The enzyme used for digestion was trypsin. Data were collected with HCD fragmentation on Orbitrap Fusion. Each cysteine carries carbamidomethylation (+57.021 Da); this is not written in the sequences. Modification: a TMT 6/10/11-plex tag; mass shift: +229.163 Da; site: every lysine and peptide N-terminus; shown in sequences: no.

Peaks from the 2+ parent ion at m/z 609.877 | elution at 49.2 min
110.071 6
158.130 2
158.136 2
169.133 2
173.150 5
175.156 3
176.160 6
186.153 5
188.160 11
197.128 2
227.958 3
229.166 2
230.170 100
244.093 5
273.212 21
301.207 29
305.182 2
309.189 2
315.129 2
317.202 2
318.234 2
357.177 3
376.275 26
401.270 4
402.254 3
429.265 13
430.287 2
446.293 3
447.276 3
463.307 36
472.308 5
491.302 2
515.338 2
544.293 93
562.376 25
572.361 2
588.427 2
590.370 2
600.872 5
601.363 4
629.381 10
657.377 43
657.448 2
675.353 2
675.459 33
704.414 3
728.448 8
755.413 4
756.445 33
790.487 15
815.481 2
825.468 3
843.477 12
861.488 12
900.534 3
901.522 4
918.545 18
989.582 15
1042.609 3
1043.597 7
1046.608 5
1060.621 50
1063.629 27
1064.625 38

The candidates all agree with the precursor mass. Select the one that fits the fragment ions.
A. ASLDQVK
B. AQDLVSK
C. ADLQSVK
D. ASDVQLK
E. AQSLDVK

(B)

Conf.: 99%
Fragment assignments: 230.170 -> intact tag, 244.093 -> internal QD, 273.212 -> a1, 301.207 -> b1, 357.177 -> internal QDL, 376.275 -> y1, 401.270 -> a2, 429.265 -> b2, 463.307 -> y2, 544.293 -> b3, 562.376 -> y3, 600.872 -> p-18^2, 601.363 -> p-17^2, 629.381 -> a4, 657.377 -> b4, 657.448 -> y4-18, 675.459 -> y4, 728.448 -> a5, 756.445 -> b5, 790.487 -> y5, 815.481 -> a6, 825.468 -> b6-18, 843.477 -> b6, 900.534 -> y6-18, 901.522 -> y6-17, 918.545 -> y6